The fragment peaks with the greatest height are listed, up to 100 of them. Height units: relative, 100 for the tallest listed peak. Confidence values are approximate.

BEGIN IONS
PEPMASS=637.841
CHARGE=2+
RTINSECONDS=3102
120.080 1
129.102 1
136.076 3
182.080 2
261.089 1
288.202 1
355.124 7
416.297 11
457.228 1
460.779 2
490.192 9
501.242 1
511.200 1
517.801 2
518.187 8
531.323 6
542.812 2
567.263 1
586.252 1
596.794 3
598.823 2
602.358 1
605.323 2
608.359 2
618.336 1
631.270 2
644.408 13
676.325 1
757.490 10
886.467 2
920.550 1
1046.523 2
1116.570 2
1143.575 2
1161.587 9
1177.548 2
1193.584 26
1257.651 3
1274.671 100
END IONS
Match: [-17.0265]-QENYIIDKRL (prob. 0.99)
Molecular formula: C57H91N15O18; Calculated monoisotopic mass: 1273.6667 Da; Intensity explained: 71%; Backbone bonds with an ion: 8 of 9; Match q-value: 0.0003; Source protein: R3H domain-containing protein 1 (R3HDM1, Q15032); Position in protein: 306-315; Organism: Homo sapiens; Order not fixed by the main ion series: Q1-E2
Peak assignments: immonium Y 136.076, y2 288.202, b3 355.124, y3 416.297, y7++ 460.779, a4 490.192, y8++ 517.801, b4 518.187, y4 531.323, b5 631.270, y5 644.408, y6 757.490, y7 920.550, b9 1143.575, prec 1274.671

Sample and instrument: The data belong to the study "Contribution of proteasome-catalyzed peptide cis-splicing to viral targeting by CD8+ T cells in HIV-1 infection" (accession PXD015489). The biological source of the sample is Homo sapiens. The sample: strain: C8166; material: T cell line cells; treatment: HIV-1 IIIB infection; extract: HLA class I-bound peptides (W6/32 immunoprecipitation). No protease was added before measurement. Note that the instrument was Orbitrap Fusion Lumos.